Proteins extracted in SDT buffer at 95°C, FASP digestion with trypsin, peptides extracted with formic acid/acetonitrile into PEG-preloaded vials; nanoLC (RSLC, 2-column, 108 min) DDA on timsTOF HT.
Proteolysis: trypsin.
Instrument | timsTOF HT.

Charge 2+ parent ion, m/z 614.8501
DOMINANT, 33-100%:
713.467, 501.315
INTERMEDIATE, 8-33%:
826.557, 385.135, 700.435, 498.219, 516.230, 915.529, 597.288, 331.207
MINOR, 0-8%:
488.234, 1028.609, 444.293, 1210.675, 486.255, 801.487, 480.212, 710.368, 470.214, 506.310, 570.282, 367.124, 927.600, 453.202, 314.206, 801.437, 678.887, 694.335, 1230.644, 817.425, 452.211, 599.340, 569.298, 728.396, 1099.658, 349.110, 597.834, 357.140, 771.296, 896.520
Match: EGDTLVLGIGVR, confident
Molecular formula: C53H93N15O18
Monoisotopic mass: 1227.6823 Da
Precursor error: +2.7 ppm
Cleavages seen: 7 of 11
Observed mass: 1227.686 Da
Residues the ladder does not order: G2-D3, V6-L7, G10-R12
Fragment annotation:
331.207 → y3
385.135 → b4-H2O
444.293 → y4
488.234 → a5
498.219 → b5-H2O
501.315 → y5
516.230 → b5
597.288 → b6-H2O
710.368 → b7-H2O
713.467 → y7
826.557 → y8
927.600 → y9
1099.658 → y11
Likely also present: SILNTPTLTIR/2 at m/z 614.87, with b3 314.206, y6 700.435, y7 801.487, y8 915.529, y9 1028.609